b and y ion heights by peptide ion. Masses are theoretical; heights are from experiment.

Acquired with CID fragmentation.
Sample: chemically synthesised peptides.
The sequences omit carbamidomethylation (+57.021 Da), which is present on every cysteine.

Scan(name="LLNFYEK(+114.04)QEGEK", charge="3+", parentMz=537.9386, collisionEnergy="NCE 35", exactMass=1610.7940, data=[(227.175,60,"b2"),(333.177,20,"y3"),(341.218,10,"b3"),(416.712,30,"y6²⁺"),(462.219,20,"y4"),(481.233,10,"y7²⁺"),(488.287,10,"b4"),(511.769,10,"b7²⁺"),(562.765,50,"y8²⁺"),(590.278,30,"y5"),(636.299,110,"y9²⁺"),(693.320,1000,"y10²⁺"),(749.862,180,"y11²⁺"),(832.416,10,"y6"),(1124.522,10,"y8")])

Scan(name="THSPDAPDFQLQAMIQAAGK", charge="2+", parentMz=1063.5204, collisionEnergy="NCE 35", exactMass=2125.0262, data=[(326.146,110,"b3"),(346.208,50,"y4"),(423.199,10,"b4"),(474.267,120,"y5"),(538.226,110,"b5"),(548.738,20,"b10²⁺"),(587.351,150,"y6"),(605.280,50,"b11²⁺"),(609.263,120,"b6"),(669.310,90,"b12²⁺"),(704.828,10,"b13²⁺"),(706.315,20,"b7"),(710.866,10,"y13²⁺"),(718.392,160,"y7"),(759.393,140,"y14²⁺"),(770.348,200,"b14²⁺"),(789.429,220,"y8"),(794.911,120,"y15²⁺"),(821.342,210,"b8"),(826.891,20,"b15²⁺"),(852.425,20,"y16²⁺"),(890.920,40,"b16²⁺"),(900.951,390,"y17²⁺"),(917.487,260,"y9"),(926.438,100,"b17²⁺"),(944.467,1000,"y18²⁺"),(961.957,100,"b18²⁺"),(968.411,80,"b9"),(990.468,70,"b19²⁺"),(1012.997,50,"y19²⁺"),(1030.571,180,"y10"),(1096.469,80,"b10"),(1158.630,130,"y11"),(1209.553,110,"b11"),(1305.698,370,"y12"),(1337.612,120,"b12"),(1408.649,100,"b13"),(1420.725,40,"y13"),(1517.778,720,"y14"),(1539.690,110,"b14"),(1588.815,340,"y15"),(1652.774,160,"b15"),(1703.842,30,"y16"),(1780.832,80,"b16"),(1800.895,470,"y17"),(1851.869,50,"b17"),(1887.927,130,"y18"),(1922.906,30,"b18")])

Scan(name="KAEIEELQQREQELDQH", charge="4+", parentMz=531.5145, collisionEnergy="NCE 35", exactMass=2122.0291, data=[(156.077,60,"y1"),(256.627,40,"y4²⁺"),(284.135,50,"y2"),(286.158,30,"b5²⁺"),(329.182,40,"b3"),(350.679,70,"b6²⁺"),(352.169,10,"y8³⁺"),(385.177,30,"y6²⁺"),(394.855,80,"y9³⁺"),(399.162,190,"y3"),(407.221,350,"b7²⁺"),(409.223,20,"b10³⁺"),(437.541,280,"y10³⁺"),(442.266,140,"b4"),(449.699,20,"y7²⁺"),(452.237,80,"b11³⁺"),(471.251,370,"b8²⁺"),(475.236,300,"y11³⁺"),(494.923,130,"b12³⁺"),(512.246,480,"y4"),(518.250,150,"y12³⁺"),(537.937,90,"b13³⁺"),(561.264,30,"y13³⁺"),(571.309,160,"b5"),(575.632,70,"b14³⁺"),(591.779,840,"y9²⁺"),(598.959,20,"y14³⁺"),(613.330,110,"b10²⁺"),(613.974,60,"b15³⁺"),(641.289,140,"y5"),(641.973,50,"y15³⁺"),(655.808,1000,"y10²⁺"),(656.660,650,"b16³⁺"),(665.652,20,"y16³⁺"),(677.852,130,"b11²⁺"),(700.351,810,"b6"),(712.350,140,"y11²⁺"),(741.881,120,"b12²⁺"),(769.348,70,"y6"),(776.871,80,"y12²⁺"),(806.402,360,"b13²⁺"),(813.435,200,"b7"),(898.390,30,"y7"),(941.494,20,"b8")])

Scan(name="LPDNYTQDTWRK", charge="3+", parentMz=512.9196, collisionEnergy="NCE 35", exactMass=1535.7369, data=[(211.144,13,"b2"),(295.674,80,"y4²⁺"),(467.741,27,"y7²⁺"),(489.293,27,"y3"),(549.272,40,"y8²⁺"),(590.341,27,"y4"),(606.294,107,"y9²⁺"),(663.807,413,"y10²⁺"),(695.823,13,"b11²⁺"),(704.325,40,"b6"),(705.368,40,"y5"),(712.334,1000,"y11²⁺"),(947.411,13,"b8")])

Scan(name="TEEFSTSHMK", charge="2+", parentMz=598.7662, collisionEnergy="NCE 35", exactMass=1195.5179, data=[(231.098,380,"b2"),(278.153,100,"y2"),(345.666,20,"y6²⁺"),(360.140,310,"b3"),(415.212,100,"y3"),(419.200,20,"y7²⁺"),(460.193,20,"b8²⁺"),(483.721,330,"y8²⁺"),(502.244,180,"y4"),(507.209,100,"b4"),(525.714,40,"b9²⁺"),(548.242,150,"y9²⁺"),(603.292,90,"y5"),(690.324,680,"y6"),(695.288,30,"b6"),(782.320,10,"b7"),(837.392,750,"y7"),(919.379,130,"b8"),(966.435,1000,"y8"),(1050.420,170,"b9"),(1095.478,10,"y9")])

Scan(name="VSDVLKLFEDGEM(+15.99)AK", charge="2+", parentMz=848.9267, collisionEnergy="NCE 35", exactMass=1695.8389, data=[(302.135,60,"b3"),(365.185,90,"y3"),(401.203,30,"b4"),(451.771,20,"b8²⁺"),(494.228,30,"y4"),(514.287,40,"b5"),(516.292,20,"b9²⁺"),(528.239,110,"y9²⁺"),(551.249,570,"y5"),(573.806,20,"b10²⁺"),(592.287,20,"y10²⁺"),(602.316,80,"b11²⁺"),(642.382,350,"b6"),(648.829,30,"y11²⁺"),(666.276,290,"y6"),(666.838,90,"b12²⁺"),(698.363,20,"y12²⁺"),(740.355,30,"b13²⁺"),(755.466,720,"b7"),(775.874,40,"b14²⁺"),(795.319,520,"y7"),(799.393,50,"y14²⁺"),(902.535,350,"b8"),(942.387,1000,"y8"),(1031.577,210,"b9"),(1055.471,650,"y9"),(1146.604,490,"b10"),(1203.626,140,"b11"),(1332.668,90,"b12"),(1479.704,40,"b13"),(1550.741,60,"b14")])

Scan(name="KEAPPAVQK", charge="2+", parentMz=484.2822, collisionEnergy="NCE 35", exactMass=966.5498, data=[(147.113,62,"y1"),(213.621,46,"b4²⁺"),(223.142,31,"y4²⁺"),(258.145,169,"b2"),(271.668,15,"y5²⁺"),(275.171,77,"y2"),(320.195,92,"y6²⁺"),(329.182,200,"b3"),(347.200,31,"b7²⁺"),(355.713,62,"y7²⁺"),(374.240,62,"y3"),(411.229,46,"b8²⁺"),(420.235,123,"y8²⁺"),(426.235,62,"b4"),(445.277,108,"y4"),(523.287,31,"b5"),(542.330,185,"y5"),(594.325,185,"b6"),(639.382,738,"y6"),(693.393,215,"b7"),(710.420,1000,"y7"),(821.452,338,"b8"),(839.462,954,"y8")])

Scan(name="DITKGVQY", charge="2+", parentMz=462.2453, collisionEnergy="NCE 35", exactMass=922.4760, data=[(182.081,380,"y1"),(229.118,320,"b2"),(310.140,160,"y2"),(330.166,70,"b3"),(348.190,10,"y6²⁺"),(371.708,110,"b7²⁺"),(515.282,10,"b5"),(594.325,70,"y5"),(614.351,240,"b6"),(695.372,1000,"y6"),(742.409,750,"b7")])

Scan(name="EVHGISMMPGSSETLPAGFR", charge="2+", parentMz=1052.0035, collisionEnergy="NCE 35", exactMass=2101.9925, data=[(366.177,20,"b3"),(423.199,30,"b4"),(536.283,70,"b5"),(547.299,240,"y5"),(623.315,40,"b6"),(660.383,40,"y6"),(675.330,30,"y13²⁺"),(754.355,100,"b7"),(761.430,40,"y7"),(869.419,10,"y17²⁺"),(885.396,370,"b8"),(890.473,100,"y8"),(891.413,30,"b18²⁺"),(937.948,320,"y18²⁺"),(977.505,40,"y9"),(987.482,60,"y19²⁺"),(1039.470,10,"b10"),(1064.537,20,"y10"),(1121.559,40,"y11"),(1126.502,10,"b11"),(1218.611,1000,"y12"),(1342.577,20,"b13"),(1349.652,240,"y13"),(1443.624,10,"b14"),(1480.692,100,"y14"),(1556.708,140,"b15"),(1567.724,300,"y15"),(1680.808,30,"y16"),(1737.830,110,"y17"),(1928.888,20,"b19")])